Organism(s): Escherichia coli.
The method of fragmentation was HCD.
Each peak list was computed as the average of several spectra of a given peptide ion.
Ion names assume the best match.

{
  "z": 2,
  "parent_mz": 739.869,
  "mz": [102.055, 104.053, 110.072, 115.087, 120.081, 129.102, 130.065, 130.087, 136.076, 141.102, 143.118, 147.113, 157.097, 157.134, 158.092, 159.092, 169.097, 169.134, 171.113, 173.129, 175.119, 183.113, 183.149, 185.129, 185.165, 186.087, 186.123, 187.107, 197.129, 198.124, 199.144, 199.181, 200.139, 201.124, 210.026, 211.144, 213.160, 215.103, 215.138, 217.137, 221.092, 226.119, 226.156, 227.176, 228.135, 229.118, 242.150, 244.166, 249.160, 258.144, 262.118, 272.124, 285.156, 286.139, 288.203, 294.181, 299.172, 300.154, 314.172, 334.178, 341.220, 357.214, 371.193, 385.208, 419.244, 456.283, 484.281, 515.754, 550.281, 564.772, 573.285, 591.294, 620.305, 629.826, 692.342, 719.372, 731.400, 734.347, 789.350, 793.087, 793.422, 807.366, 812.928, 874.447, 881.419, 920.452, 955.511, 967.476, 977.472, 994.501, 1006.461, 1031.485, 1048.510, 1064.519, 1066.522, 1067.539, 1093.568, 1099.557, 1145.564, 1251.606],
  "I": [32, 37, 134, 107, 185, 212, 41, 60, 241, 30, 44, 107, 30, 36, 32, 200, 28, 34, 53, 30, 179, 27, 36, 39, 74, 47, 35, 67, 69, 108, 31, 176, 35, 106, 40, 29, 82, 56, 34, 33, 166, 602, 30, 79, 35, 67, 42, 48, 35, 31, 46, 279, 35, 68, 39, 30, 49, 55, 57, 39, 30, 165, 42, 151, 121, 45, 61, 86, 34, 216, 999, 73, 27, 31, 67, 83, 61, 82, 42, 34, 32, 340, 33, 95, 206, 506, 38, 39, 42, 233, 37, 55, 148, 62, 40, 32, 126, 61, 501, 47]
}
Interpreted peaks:
mz,ion
175.119,y1
288.203,y2
419.244,y3
591.294,y5
692.342,y6
807.366,y7
920.452,y8
1048.510,y9
1145.564,y10
573.285,y10^2
629.826,y11^2
221.092,b2
334.178,b3
158.092,y1-NH3
789.350,y7-H2O
1031.485,y9-NH3
515.754,y9-H2O^2
564.772,y10-NH3^2
104.053,imm. M
136.076,imm. Y
Ranked matches: {"YGIPQIS[Formyl]TGDMLR": "confident"}
Modified residues: formylation on S7 | Theoretical neutral mass: 1477.7235 Da | Source protein: Adenylate kinase (adk, P69441) | Residues whose order the peaks leave open: Y1-G2, G9-D10